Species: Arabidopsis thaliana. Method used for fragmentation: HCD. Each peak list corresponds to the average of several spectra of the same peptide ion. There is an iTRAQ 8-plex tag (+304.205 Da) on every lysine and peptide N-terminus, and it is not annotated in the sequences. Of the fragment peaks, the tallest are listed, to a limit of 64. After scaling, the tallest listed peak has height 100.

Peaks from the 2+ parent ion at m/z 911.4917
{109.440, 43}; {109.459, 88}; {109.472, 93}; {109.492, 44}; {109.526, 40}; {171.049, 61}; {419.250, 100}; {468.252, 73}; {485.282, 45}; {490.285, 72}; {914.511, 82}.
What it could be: {"NAVFGDSSALAPGGVR": "90%"}
Modifications: only the fixed ones | Chemical formula: C72[13C]7H128N23[15N]O25 | Monoisotopic mass: 1820.9688 Da | Matched intensity: 50% | Backbone bonds with an ion: 4 of 15 | Protein: Serine hydroxymethyltransferase 4 (SHM4, O23254) | Position in protein: 374-389 | Residues the ladder does not order: V3-D6, S7-A11, P12-R16
Peak annotations: {"b1+": 419.250, "y10+": 914.511, "y5-NH3+": 468.252, "b2+": 490.285, "y5+": 485.282}